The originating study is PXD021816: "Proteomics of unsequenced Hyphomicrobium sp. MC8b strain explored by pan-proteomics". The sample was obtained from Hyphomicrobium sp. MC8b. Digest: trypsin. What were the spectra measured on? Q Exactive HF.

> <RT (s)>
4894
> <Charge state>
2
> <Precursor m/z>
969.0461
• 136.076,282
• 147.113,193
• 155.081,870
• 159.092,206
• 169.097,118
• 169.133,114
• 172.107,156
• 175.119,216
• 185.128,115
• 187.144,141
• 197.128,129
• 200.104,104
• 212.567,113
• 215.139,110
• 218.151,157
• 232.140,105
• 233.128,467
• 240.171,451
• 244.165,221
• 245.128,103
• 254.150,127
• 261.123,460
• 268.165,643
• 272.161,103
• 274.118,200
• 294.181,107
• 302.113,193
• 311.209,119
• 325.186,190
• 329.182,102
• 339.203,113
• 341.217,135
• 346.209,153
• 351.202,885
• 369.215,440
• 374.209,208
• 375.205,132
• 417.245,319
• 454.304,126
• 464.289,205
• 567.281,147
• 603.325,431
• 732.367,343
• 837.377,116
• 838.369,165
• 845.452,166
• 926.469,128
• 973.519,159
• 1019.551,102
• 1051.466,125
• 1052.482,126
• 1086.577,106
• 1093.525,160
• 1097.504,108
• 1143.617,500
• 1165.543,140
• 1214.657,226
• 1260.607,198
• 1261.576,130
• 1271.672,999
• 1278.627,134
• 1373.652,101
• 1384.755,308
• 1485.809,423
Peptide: not identified
Observed mass: 1936.078 Da